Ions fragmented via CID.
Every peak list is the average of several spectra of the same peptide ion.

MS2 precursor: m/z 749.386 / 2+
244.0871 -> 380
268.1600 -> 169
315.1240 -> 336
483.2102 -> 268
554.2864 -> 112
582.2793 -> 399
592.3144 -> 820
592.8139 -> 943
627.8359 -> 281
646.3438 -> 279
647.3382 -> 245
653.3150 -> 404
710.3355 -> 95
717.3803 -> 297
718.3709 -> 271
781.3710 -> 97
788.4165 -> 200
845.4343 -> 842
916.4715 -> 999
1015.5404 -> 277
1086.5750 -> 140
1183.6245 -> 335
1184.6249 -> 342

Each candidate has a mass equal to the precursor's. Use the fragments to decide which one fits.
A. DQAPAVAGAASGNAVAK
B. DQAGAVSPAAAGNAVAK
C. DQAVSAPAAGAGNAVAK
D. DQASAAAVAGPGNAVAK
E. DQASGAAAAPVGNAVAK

A
b and y ions matched to peaks: 17 for A, 5 for B, 5 for C, 5 for D and 5 for E.

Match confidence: very strong, 99%
Interpreted peaks: b(2) 244.0871 | int. PAV 268.1600 | b(3) 315.1240 | b(5) 483.2102 | a(6) 554.2864 | b(6) 582.2793 | y(14)^2+ 592.3144 | y(14)^2+ iso1 592.8139 | y(15)^2+ 627.8359 | y(7) 646.3438 | b(7) 653.3150 | b(8) 710.3355 | y(8) 717.3803 | b(9) 781.3710 | y(9) 788.4165 | y(10) 845.4343 | y(11) 916.4715 | y(12) 1015.5404 | y(13) 1086.5750 | y(14) 1183.6245 | y(14) iso1 1184.6249